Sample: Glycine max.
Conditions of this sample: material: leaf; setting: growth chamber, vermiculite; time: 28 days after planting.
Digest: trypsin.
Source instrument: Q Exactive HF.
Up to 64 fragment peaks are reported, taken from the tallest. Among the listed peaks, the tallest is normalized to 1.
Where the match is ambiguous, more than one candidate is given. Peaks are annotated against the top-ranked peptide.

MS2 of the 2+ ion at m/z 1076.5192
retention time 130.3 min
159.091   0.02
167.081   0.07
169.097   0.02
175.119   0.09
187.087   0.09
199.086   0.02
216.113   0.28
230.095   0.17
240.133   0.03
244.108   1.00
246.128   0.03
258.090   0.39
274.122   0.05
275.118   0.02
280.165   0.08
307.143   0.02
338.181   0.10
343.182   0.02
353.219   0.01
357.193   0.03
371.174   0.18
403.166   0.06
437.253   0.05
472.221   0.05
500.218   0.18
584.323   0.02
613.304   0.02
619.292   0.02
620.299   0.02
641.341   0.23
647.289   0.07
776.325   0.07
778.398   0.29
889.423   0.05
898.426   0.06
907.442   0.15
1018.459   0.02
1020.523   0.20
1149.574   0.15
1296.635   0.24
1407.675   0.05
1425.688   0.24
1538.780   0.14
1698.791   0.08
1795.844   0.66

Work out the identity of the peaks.
175.119 is y1 | 338.181 is y2 | 437.253 is y3 | 584.323 is y4 | 641.341 is y5 | 778.398 is y6 | 907.442 is y7 | 1020.523 is y8 | 1149.574 is y9 | 1296.635 is y10 | 1425.688 is y11 | 1698.791 is y13 | 1795.844 is y14 | 898.426 is y14++ | 244.108 is b2 | 357.193 is b3 | 889.423 is y7-H2O | 1407.675 is y11-H2O | 216.113 is a2 | 230.095 is PC[Carbamidomethyl]-CO internal | 246.128 is C[Carbamidomethyl]L-CO internal | 258.090 is PC[Carbamidomethyl] internal | 274.122 is C[Carbamidomethyl]L internal | 371.174 is IPC[Carbamidomethyl] internal | 403.166 is C[Carbamidomethyl]LE internal | 500.218 is PC[Carbamidomethyl]LE internal | 647.289 is PC[Carbamidomethyl]LEF internal | 776.325 is PC[Carbamidomethyl]LEFE internal | 159.091 is immonium W

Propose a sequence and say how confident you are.
GWIPC[Carbamidomethyl]LEFELEHGFVYR [high, 99%]

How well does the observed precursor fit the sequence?
Compared with the calculated m/z (1076.5197), the error amounts to -0.4 ppm.